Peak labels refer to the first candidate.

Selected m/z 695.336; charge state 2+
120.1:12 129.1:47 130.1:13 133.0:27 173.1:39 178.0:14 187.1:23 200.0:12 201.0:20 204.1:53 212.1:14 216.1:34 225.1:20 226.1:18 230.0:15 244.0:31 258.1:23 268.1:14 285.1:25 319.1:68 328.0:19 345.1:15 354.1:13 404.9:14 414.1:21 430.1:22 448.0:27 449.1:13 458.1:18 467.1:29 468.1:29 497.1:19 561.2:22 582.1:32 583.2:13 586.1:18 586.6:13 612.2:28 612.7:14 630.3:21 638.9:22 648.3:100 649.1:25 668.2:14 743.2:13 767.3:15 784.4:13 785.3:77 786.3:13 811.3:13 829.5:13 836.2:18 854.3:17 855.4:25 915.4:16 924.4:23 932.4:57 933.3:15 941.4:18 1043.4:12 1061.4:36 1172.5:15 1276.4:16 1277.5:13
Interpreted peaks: 319.1 (y2) | 448.0 (y3) | 561.2 (y4) | 648.3 (y5) | 785.3 (y6) | 932.4 (y7) | 1061.4 (y8) | 1276.4 (y10) | 638.9 (y10²⁺) | 201.0 (b2) | 458.1 (b4) | 129.1 (y1-H2O) | 630.3 (y5-H2O) | 767.3 (y6-H2O) | 811.3 (b7-H2O) | 924.4 (b8-H2O) | 173.1 (a2) | 430.1 (a4 or y3-H2O) | 120.1 (immonium F) | 649.1 (y5+i) | 786.3 (y6+i) | 933.3 (y7+i) | 1277.5 (y10+i)
Hits:
1. LSQEFHSLED(+57.02)K (weak, 55%)
2. LSQEFHSLEDK(+57.02) (very weak, 10%)
3. LSQEFHSLE(+57.02)DK (very weak, 10%)
4. other (very weak, 25%)

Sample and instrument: The enzyme used for digestion was trypsin. Frag. method: HCD. MS2 resolution: low (0.5 m/z tolerance).